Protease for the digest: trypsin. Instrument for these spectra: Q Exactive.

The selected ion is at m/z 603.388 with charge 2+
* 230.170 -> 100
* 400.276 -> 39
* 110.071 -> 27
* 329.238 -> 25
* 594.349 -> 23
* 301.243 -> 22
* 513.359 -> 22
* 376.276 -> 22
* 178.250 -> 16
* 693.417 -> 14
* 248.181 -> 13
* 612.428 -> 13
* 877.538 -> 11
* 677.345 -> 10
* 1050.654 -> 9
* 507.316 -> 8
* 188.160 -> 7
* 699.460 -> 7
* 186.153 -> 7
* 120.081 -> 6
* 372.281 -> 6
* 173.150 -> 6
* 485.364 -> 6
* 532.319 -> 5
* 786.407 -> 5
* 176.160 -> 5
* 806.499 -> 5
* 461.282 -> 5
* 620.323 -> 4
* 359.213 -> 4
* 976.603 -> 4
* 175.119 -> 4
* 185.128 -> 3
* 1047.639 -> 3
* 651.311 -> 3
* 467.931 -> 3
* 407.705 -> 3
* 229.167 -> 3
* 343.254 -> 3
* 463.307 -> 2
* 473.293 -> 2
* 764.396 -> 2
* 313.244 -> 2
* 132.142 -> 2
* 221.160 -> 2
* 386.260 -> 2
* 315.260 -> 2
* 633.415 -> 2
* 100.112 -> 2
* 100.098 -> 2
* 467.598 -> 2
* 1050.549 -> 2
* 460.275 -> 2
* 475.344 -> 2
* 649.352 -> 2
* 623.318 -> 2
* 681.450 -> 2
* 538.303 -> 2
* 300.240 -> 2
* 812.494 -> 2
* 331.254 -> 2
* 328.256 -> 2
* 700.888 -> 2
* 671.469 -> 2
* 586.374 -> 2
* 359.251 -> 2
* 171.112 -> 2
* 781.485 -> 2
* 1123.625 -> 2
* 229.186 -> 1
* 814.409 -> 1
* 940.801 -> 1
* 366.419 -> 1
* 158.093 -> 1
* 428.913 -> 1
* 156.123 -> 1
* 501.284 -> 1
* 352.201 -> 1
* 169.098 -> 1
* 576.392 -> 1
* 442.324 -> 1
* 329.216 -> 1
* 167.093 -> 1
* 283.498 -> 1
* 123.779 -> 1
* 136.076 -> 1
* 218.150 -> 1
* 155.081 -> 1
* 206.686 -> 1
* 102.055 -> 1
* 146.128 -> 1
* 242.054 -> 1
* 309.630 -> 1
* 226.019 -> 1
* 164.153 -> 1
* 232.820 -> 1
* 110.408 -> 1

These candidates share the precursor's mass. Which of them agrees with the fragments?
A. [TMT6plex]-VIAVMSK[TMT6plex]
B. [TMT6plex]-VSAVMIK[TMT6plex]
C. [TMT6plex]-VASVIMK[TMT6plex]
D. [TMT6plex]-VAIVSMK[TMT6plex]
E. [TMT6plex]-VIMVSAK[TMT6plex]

It is D, [TMT6plex]-VAIVSMK[TMT6plex].

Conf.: 0.99
Explained peaks: intact tag = 230.170, b2 = 400.276, b1 = 329.238, y3 = 594.349, a1 = 301.243, b3 = 513.359, y1 = 376.276, y4 = 693.417, b4 = 612.428, y6 = 877.538, y2 = 507.316, b5 = 699.460, a2 = 372.281, a3 = 485.364, y5 = 806.499, b5-H2O = 681.450, b6-H2O = 812.494, a5 = 671.469, y1-NH3 = 359.251